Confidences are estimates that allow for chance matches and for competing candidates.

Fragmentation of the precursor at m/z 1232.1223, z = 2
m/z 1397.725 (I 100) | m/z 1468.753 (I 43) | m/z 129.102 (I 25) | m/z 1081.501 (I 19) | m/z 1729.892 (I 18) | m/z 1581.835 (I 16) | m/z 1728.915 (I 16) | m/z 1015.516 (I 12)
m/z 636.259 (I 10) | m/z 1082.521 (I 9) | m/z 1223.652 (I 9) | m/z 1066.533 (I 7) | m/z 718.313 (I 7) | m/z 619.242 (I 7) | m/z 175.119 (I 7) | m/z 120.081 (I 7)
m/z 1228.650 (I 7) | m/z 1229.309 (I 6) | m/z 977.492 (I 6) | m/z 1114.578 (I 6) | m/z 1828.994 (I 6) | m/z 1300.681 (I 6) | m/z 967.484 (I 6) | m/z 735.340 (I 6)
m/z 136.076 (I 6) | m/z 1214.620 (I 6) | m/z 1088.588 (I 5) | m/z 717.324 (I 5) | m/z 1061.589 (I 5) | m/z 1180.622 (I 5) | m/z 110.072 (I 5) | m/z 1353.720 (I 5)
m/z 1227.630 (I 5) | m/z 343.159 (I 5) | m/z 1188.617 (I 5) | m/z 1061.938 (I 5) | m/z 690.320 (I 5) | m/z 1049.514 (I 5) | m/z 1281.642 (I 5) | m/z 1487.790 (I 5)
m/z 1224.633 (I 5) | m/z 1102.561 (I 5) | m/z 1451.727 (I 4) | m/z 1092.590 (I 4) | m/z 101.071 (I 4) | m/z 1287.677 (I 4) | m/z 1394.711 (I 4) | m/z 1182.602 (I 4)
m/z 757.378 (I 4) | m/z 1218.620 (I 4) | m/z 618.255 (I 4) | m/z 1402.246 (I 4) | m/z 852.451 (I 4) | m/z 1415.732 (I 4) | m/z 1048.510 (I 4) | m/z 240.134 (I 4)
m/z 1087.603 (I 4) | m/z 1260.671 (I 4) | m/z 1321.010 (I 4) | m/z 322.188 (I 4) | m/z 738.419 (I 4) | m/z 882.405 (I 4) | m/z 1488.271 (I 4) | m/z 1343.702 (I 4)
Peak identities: 175.119 = y1; 322.188 = y2; 738.419 = y6; 852.451 = y7; 1015.516 = y8; 1114.578 = y9; 1300.681 = y10; 1397.725 = y11; 1468.753 = y12; 1581.835 = y13; 1728.915 = y14; 636.259 = b6; 735.340 = b7; 882.405 = b8; 1066.533 = b10; 1451.727 = y12-NH3; 618.255 = b6-H2O; 619.242 = b6-NH3; 717.324 = b7-H2O; 718.313 = b7-NH3; 977.492 = b9-H2O; 1048.510 = b10-H2O; 1049.514 = b10-NH3; 343.159 = internal NEV; 120.081 = immonium F; 136.076 = immonium Y
Interpretation: GFTSNEVFLAPWVYNTTTIFR (99%)
Chemical formula: C117H167N27O32; Bond coverage: 12 of 20; From protein: Glycoside hydrolase family 57 (Amuc_1868, B2UN71); Order taken from the database: G1-E6, T16-I19

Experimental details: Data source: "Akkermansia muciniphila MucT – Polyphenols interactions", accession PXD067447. The analysed material came from Akkermansia muciniphila ATCC BAA-835. The sample: strain: MucT (ATCC BAA-835); material: cells; medium: basal medium; treatment: vehicle control; time: 21 h. Protease for the digest: trypsin. Fragmentation: HCD; instrument: Orbitrap Exploris 480.